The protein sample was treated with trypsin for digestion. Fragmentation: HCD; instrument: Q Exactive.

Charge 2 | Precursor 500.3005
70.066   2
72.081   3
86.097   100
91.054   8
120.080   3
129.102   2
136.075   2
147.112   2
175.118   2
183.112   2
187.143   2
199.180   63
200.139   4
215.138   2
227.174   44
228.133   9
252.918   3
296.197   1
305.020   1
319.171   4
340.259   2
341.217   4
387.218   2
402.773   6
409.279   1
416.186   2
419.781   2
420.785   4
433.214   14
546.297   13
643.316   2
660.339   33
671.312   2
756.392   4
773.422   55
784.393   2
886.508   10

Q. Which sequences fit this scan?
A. ILLNINGSR
Assignment confidence: 0.99

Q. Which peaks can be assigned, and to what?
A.
mz,ion
86.097,imm L/I
199.180,a2
773.422,y7
227.174,b2
660.339,y6
433.214,y4
546.297,y5
886.508,y8
228.133,internal-LN
341.217,internal-LLN
319.171,y3
756.392,y7-NH3
200.139,internal-LN-CO
175.118,y1
643.316,y6-NH3
416.186,y4-NH3
340.259,b3
387.218,y7 2+